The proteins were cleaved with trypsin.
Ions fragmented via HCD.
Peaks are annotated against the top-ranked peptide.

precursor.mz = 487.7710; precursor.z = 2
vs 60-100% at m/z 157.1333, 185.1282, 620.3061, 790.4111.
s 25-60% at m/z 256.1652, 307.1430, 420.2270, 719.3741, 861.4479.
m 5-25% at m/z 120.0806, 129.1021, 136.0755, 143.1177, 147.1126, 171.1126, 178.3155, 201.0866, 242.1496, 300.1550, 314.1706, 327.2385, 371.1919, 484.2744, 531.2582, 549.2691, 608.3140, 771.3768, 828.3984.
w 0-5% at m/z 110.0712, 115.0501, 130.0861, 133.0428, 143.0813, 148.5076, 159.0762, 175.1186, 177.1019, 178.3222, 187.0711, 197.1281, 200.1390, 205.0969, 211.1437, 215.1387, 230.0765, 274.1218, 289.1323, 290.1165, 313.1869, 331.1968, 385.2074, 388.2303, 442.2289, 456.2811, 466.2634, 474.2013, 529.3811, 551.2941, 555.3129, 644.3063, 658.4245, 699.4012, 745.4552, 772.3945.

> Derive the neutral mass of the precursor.
That works out to 973.527 Da: (m/z − 1.00728) × 2.

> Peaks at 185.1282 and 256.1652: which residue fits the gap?
The match is alanine (A): gap 71.0370, residue mass 71.0371.

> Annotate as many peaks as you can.
147.1126 is y1 +K, 307.1430 is y2 +C(+57.02), 420.2270 is y3 +L, 549.2691 is y4 +E, 620.3061 is y5 +A, 719.3741 is y6 +V, 790.4111 is y7 +A, 861.4479 is y8 +A, 185.1282 is b2 +LA, 256.1652 is b3 +A, 555.3129 is b6 +VAE, 129.1021 is y1-H2O, 130.0861 is y1-NH3, 289.1323 is y2-H2O, 290.1165 is y2-NH3, 531.2582 is y4-H2O, 772.3945 is y7-H2O, 157.1333 is a2, 143.0813 is internal-AA, 143.1177 is internal-AV-CO, 171.1126 is internal-AV, 201.0866 is internal-AE, 242.1496 is internal-AAV, 274.1218 is internal-LC(+57.02), 300.1550 is internal-VAE, 313.1869 is internal-AAVA, 314.1706 is internal-AEL, 371.1919 is internal-AVAE, 474.2013 is internal-AELC(+57.02), 133.0428 is imm(C(cam))

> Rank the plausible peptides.
LAAVAELC(+57.02)K, probability 99%

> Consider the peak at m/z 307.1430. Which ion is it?
That peak, m/z 307.1430, is y2: the last 2 residues (CK), charge 1+.

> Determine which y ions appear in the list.
y1, y2, y3, y4, y5, y6, y7 and y8.

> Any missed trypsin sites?
No.

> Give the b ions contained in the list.
b2, b3 and b6.